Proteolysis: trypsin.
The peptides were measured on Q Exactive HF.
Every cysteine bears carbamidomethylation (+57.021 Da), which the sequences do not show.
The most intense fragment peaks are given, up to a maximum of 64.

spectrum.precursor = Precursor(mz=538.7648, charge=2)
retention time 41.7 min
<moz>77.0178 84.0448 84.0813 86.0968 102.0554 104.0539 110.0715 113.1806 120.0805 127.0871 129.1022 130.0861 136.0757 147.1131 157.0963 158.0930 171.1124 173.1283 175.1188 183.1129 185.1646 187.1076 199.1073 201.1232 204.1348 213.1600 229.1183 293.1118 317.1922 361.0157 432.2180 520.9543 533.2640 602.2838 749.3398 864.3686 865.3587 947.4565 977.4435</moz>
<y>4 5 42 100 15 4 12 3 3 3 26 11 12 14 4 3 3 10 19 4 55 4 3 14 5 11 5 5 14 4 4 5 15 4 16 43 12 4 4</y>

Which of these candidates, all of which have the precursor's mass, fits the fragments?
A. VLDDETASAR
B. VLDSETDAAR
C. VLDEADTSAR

The answer is B. Ion types: b and y; matched: 5 for A, 8 for B and 5 for C.

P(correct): 99%
Peak labels:
175.1188,y1
317.1922,y3
432.2180,y4
533.2640,y5
749.3398,y7
864.3686,y8
977.4435,y9
213.1600,b2
158.0930,y1-NH3
185.1646,a2
201.1232,int(LD-CO)
229.1183,int(LD)
84.0448,Imm-E-H2O
86.0968,Imm-L/I
102.0554,Imm-E